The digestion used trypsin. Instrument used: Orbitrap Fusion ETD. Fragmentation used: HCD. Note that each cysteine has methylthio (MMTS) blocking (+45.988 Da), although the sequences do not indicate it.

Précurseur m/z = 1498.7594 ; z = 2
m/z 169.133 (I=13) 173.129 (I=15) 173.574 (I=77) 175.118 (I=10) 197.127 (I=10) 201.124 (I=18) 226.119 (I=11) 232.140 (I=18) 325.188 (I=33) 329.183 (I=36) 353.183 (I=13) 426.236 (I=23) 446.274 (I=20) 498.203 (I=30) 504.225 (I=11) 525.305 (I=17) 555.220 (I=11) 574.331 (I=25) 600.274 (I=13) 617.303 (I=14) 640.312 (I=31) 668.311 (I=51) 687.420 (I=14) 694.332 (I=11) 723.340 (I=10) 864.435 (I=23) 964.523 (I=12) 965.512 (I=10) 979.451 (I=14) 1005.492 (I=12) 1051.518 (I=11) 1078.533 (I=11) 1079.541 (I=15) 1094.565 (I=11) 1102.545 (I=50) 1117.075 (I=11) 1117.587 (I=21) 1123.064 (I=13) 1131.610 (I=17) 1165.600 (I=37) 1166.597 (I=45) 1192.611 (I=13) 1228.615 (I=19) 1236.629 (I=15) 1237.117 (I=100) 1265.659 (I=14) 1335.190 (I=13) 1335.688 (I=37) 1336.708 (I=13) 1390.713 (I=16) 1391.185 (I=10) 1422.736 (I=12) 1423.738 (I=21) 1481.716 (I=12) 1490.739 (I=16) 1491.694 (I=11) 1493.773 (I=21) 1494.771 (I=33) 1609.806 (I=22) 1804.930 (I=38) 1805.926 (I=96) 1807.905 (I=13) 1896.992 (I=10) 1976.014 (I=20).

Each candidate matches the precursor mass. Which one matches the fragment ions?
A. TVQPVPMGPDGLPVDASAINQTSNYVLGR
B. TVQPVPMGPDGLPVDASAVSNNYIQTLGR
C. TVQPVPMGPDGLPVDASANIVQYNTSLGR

Choose B, TVQPVPMGPDGLPVDASAVSNNYIQTLGR.

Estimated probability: 0.99
Peak annotations:
1166.597: y10 13C
1804.930: y17
1165.600: y10
329.183: b3
325.188: internal VQP
1494.771: y14 13C
498.203: internal PMGPD
574.331: y5
426.236: b4
1493.773: y14
1423.738: y13 13C
446.274: y4
201.124: b2
232.140: y2
525.305: b5
173.129: a2
687.420: y6
1192.611: b12
964.523: y8
1422.736: y13
175.118: y1